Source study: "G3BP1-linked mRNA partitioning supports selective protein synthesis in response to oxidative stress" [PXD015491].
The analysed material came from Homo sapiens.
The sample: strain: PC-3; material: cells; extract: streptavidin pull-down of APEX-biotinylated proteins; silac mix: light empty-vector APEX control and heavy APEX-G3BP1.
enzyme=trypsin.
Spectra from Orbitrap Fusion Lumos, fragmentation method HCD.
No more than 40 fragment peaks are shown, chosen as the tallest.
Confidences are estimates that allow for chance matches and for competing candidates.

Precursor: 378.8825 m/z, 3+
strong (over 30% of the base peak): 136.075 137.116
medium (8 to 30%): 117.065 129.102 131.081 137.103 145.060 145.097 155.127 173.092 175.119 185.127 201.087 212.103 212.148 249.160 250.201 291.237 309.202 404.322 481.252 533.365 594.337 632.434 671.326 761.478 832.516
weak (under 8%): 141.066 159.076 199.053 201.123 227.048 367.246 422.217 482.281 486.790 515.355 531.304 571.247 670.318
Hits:
- GSGTAEVELK[Label:13C(6)15N(2)]K[Label:13C(6)15N(2)], probability 99%
Precursor error: -0.6 ppm; Taxon: Homo sapiens; Measured neutral mass: 1133.626 Da
Identified fragments: 155.127 is y(1), 291.237 is y(2), 404.322 is y(3), 533.365 is y(4), 632.434 is y(5), 761.478 is y(6), 832.516 is y(7), 145.060 is b(2), 137.116 is y(1)-H2O, 515.355 is y(4)-H2O, 486.790 is y(9)-H2O++, 117.065 is a(2)